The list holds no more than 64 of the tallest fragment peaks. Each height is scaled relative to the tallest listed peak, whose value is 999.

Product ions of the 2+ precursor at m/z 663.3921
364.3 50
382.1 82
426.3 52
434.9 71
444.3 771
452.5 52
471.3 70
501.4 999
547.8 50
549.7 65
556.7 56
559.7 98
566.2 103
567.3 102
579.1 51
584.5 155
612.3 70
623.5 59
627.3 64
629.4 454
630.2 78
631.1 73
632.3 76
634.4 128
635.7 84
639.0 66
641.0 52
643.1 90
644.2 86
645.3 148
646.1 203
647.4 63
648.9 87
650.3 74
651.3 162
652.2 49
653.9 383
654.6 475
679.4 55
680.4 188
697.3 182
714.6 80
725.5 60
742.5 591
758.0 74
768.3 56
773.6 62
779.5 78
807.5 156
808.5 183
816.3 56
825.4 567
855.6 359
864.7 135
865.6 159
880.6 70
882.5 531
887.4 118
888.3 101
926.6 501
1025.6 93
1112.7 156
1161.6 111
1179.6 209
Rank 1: VNSVAILQGPSIK
Est. probability: 0.99
Chemical formula: C59H104N16O18 | Monoisotopic mass: 1324.7715 Da | Error: -1.4 ppm | Explained intensity: 68% | Backbone bonds with an ion: 9 of 12 | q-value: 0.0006 | Neutral mass: 1324.770 Da | Residues whose order the peaks leave open: V1-N2, P10-I12
Explained peaks: y(5) (501.4), y(4) (444.3), y(7) (742.5), b(8) (825.4), b(9) (882.5), y(9) (926.6), precursor-H2O++ (654.6), y(6) (629.4), y(8) (855.6), b(12) (1179.6), b(7)-NH3 (680.4), b(8)-NH3 (808.5), b(7) (697.3), b(9)-NH3 (865.6), y(11) (1112.7), b(8)-H2O (807.5), b(6) (584.5), b(9)-H2O (864.7), b(12)-H2O (1161.6), y(10) (1025.6), b(4)-H2O (382.1), b(5) (471.3), y(6)-NH3 (612.3), y(7)-NH3 (725.5), b(7)-H2O (679.4), y(4)-H2O (426.3)

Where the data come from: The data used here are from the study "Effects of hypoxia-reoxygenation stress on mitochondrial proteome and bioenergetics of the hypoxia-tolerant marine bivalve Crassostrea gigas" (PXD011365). In terms of species, the sample is from Magallana gigas. The study asks how hypoxia-reoxygenation stress changes mitochondrial function and the mitochondrial proteome and phosphoproteome of the hypoxia-tolerant Pacific oyster. Gill mitochondria from oysters exposed to normoxia (control), 24 h hypoxia, or hypoxia followed by 1 h reoxygenation were analysed. Total mitochondrial proteome (n=3 per condition) and phosphoprotein-enriched fractions (n=5 per condition) were measured. The sample: material: gill mitochondria. The sample was digested using trypsin. Fragmented by CID. Fragment m/z values are accurate only to about 0.5.